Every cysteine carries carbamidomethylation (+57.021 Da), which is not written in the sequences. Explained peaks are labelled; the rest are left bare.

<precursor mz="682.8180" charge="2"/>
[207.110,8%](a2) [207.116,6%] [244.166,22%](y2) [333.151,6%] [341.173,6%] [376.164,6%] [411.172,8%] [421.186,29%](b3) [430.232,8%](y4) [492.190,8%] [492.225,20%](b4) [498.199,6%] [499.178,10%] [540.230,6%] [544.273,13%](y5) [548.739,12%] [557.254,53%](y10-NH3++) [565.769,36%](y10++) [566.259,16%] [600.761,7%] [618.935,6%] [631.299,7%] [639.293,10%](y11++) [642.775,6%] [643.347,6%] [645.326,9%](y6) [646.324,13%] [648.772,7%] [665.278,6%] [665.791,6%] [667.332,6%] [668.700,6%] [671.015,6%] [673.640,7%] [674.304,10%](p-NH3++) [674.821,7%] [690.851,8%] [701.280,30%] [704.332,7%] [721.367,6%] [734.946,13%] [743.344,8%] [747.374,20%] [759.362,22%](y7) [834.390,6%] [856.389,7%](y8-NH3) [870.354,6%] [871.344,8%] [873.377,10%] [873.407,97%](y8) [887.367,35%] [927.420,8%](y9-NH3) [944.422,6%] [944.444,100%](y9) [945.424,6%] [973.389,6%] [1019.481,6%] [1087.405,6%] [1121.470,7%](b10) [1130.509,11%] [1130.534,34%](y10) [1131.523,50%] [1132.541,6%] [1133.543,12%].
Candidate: SFWANNTNADPK
Match confidence: very high, 99%
Molecular formula: C60H85N17O20
Calculated monoisotopic mass: 1363.6157 Da
Bonds covered: 9 of 11
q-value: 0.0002
Source protein: NAD(P)H-quinone oxidoreductase subunit I, chloroplastic (NEF87_001209, A0ABY6HR14)
Residues: 335-346
Taxon: Candidatus Lokiarchaeum
Measured neutral mass: 1363.621 Da
Order not shown by the fragments: A9-D10, P11-K12

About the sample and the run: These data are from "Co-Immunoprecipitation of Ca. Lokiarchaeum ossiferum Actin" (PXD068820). The sample under study is from Candidatus Lokiarchaeum ossiferum. Mild formaldehyde crosslinking, detergent lysis, anti-Lokiactin or IgG magnetic-bead IP; on-bead LysC/trypsin digestion, C18 StageTips; nanoLC (Aurora C18, 60 min gradient) on timsTOF HT in DDA-PASEF mode; FragPipe label-free quantification. Sample conditions: material: formaldehyde-crosslinked cell lysate; treatment: anti-Lokiactin antibody pull-down; extract: immunoprecipitation, on-bead digest. The peptides result from digestion with trypsin. Data were collected on timsTOF HT.